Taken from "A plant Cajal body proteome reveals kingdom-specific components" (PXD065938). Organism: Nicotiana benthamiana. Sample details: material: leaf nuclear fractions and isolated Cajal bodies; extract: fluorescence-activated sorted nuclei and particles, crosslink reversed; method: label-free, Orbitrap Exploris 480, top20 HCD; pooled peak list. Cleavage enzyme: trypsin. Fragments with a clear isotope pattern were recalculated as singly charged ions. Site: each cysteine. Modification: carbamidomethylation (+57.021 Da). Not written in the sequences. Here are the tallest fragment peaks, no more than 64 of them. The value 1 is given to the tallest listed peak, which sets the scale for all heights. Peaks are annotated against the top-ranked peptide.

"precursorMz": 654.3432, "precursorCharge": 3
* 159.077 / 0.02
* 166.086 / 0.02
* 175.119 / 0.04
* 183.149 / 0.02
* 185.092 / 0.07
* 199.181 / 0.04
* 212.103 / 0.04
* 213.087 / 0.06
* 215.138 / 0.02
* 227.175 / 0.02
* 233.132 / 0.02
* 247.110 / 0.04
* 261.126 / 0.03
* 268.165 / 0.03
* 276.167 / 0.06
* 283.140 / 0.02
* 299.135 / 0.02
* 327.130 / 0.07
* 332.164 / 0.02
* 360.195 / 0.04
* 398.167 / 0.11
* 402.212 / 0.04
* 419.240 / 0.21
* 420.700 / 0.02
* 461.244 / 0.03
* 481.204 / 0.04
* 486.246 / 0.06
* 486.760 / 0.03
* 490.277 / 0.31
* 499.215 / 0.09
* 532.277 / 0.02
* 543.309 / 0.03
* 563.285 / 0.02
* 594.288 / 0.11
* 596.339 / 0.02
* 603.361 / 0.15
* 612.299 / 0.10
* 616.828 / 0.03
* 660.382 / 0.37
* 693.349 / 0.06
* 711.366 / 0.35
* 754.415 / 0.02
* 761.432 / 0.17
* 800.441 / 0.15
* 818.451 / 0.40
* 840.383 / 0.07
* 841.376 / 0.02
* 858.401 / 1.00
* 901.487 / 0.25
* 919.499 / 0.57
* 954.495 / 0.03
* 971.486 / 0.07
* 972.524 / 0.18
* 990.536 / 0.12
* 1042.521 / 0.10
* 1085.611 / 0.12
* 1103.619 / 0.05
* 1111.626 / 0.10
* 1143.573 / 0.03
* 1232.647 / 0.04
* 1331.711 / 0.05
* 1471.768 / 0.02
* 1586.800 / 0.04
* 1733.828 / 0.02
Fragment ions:
* 159.077 = int(TG)
* 175.119 = y1
* 185.092 = a2
* 212.103 = int(PN)
* 213.087 = b2
* 215.138 = int(TI)
* 233.132 = int(M[+15.9949]L-CO)
* 247.110 = int(VM[+15.9949])
* 261.126 = int(M[+15.9949]L)
* 283.140 = int(PNA)
* 299.135 = a3
* 327.130 = b3
* 332.164 = int(M[+15.9949]LA)
* 360.195 = int(IVM[+15.9949])
* 398.167 = b4
* 402.212 = y3-NH3
* 419.240 = y3
* 461.244 = int(TIVM[+15.9949])
* 481.204 = b5-H2O
* 490.277 = y4
* 499.215 = b5
* 543.309 = y11-H2O^2
* 594.288 = b6-H2O
* 596.339 = int(PNATIV)
* 603.361 = y5
* 612.299 = b6
* 616.828 = y12-H2O^2
* 660.382 = y6
* 693.349 = b7-H2O
* 711.366 = b7
* 761.432 = y7
* 800.441 = y8-H2O
* 818.451 = y8
* 841.376 = b8-NH3
* 858.401 = b8
* 901.487 = y9-H2O
* 919.499 = y9
* 971.486 = b9
* 972.524 = y10-H2O
* 990.536 = y10
* 1042.521 = b10
* 1085.611 = y11-H2O
* 1103.619 = y11
* 1143.573 = b11
* 1232.647 = y12-H2O
* 1331.711 = y13-H2O
Peptide call: DPNATIVM[+15.9949]LATGTGIAPFR
Confidence: 99%
Molecular formula: C86H141N23O27S; Calculated monoisotopic mass: 1960.0088 Da; Precursor mass error: -0.5 ppm; Backbone bonds with an ion: 16 of 18; Protein: ferredoxin--NADP(+) reductase (A0A481NUV9); Location: 208-226; Order taken from the database: D1-P2, P17-F18